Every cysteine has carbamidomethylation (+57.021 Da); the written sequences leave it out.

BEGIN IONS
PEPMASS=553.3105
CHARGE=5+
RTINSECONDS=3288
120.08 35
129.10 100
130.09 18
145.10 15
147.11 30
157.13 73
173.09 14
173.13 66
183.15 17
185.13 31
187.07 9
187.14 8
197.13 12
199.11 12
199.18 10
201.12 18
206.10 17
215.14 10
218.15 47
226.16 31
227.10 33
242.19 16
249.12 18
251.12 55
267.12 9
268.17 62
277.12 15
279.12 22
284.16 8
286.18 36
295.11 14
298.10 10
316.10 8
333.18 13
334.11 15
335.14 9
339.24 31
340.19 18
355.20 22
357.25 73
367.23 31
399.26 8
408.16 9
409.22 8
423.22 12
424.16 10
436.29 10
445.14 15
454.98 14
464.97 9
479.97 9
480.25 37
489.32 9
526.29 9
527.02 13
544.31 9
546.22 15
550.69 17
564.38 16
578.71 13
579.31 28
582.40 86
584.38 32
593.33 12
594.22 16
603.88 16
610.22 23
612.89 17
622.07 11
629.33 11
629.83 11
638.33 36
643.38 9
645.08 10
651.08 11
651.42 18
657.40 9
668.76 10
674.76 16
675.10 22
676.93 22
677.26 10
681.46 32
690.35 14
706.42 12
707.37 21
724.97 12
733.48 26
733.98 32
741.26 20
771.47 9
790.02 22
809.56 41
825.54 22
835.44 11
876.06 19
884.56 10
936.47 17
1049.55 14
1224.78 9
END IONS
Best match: MFEGEM(ox)ASLTAILKTNTVKVPKPIK
Posterior probability: 0.50
Runners-up: M(ox)FEGEMASLTAILKTNTVKVPKPIK (0.50)
The site of the modification is ambiguous.
From protein: Ketosamine-3-kinase (FN3KRP, Q9HA64)
Position in protein: 51-75
Marked peaks for the first candidate:
129.10,y1-H2O
582.40,y5
357.25,y3
268.17,int LTA-H2O
251.12,a2
809.56,y7
286.18,int LTA
120.08,imm F
584.38,y16³⁺
681.46,y6
733.98,y13²⁺ 13C
339.24,y3-H2O
147.11,y1
733.48,y13²⁺
825.54,y15²⁺
790.02,y14²⁺
676.93,y12²⁺
675.10,y19³⁺ 13C
279.12,b2
741.26,b6
876.06,y16²⁺
651.42,y18³⁺ 13C
130.09,y1-NH3
550.69,y15³⁺
612.89,y11²⁺
603.88,y11-H2O²⁺
674.76,y19³⁺
594.22,b5
242.19,y2-H2O
334.11,int GEM(ox)
527.02,y14³⁺
724.97,y13-NH3²⁺
622.07,y17³⁺
651.08,y18³⁺
677.26,b6-CH4SO
436.29,int PKPI
408.16,b3
1224.78,y11
489.32,y13³⁺
316.10,int GEM(ox)-H2O
399.26,int LTAI

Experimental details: The biological material was derived from Homo sapiens. Proteolysis was carried out with trypsin. The technique used to fragment the peptides was HCD.